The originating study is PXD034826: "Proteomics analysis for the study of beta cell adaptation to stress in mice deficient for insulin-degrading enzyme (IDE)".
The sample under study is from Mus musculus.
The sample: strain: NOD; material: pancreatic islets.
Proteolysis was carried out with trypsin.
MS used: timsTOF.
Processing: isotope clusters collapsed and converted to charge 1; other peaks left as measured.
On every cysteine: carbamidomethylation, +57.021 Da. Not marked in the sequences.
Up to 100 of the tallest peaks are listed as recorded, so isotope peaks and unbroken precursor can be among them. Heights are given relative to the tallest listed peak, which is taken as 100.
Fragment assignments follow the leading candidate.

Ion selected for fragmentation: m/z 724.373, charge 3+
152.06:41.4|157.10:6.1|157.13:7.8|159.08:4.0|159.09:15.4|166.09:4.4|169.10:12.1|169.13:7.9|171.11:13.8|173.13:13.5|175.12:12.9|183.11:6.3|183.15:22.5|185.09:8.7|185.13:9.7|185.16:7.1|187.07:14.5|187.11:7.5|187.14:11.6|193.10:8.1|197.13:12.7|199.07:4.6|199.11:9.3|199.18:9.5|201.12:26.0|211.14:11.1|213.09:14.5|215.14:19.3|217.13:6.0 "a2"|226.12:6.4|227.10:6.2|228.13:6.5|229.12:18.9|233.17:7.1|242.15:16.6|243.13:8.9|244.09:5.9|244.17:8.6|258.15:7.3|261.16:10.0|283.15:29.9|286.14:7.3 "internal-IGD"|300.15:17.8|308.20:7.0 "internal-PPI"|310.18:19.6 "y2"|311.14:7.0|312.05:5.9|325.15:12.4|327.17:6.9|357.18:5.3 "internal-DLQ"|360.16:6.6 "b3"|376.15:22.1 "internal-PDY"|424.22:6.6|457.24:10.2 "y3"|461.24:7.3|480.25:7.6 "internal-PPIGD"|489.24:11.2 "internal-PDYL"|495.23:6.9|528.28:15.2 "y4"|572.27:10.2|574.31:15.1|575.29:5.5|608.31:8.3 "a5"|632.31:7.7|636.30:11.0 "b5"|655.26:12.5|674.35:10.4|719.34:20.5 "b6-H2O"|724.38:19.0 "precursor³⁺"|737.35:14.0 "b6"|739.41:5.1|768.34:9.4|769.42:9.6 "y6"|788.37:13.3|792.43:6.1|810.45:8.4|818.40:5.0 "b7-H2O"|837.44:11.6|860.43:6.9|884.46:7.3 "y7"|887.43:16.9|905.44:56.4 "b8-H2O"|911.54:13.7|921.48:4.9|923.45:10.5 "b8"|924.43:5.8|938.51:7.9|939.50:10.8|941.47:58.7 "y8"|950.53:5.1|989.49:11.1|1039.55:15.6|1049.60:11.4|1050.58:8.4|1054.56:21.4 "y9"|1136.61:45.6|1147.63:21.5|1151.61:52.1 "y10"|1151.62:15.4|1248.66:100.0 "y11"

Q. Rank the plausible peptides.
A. {"FPDYLTVSPPIGDLQAFYK": "near certain, 99%"}

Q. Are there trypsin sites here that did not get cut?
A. Missed cleavages: none.

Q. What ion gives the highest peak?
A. m/z 1248.66, ion y11, the last 11 residues (PPIGDLQAFYK), charge 1+.